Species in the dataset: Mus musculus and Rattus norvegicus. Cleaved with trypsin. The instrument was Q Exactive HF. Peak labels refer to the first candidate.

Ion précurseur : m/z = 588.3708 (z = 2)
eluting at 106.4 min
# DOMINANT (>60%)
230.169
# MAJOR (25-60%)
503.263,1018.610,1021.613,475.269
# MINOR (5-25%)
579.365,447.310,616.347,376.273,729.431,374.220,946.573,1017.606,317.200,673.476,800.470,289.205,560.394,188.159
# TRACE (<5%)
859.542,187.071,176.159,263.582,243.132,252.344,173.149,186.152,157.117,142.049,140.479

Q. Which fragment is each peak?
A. 187.071 (GE internal), 230.169 (cleaved tag), 243.132 (EL internal), 289.205 (a1), 317.200 (b1), 374.220 (b2), 376.273 (y1), 447.310 (y2), 475.269 (a3), 503.263 (b3), 560.394 (y3), 579.365 (prec-H2O^2), 616.347 (b4), 673.476 (y4), 729.431 (b5), 800.470 (b6), 859.542 (y6)

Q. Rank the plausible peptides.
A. [TMT6plex]-SGELLAK[TMT6plex] (0.99)

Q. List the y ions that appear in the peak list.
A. y1, y2, y3, y4 and y6.

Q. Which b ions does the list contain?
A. b1, b2, b3, b4, b5 and b6.

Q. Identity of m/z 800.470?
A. For m/z 800.470, the assignment is b6: the first 6 residues (SGELLA), charge 1+.

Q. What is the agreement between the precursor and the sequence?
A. The error is -4.8 ppm relative to the theoretical m/z of 588.3736.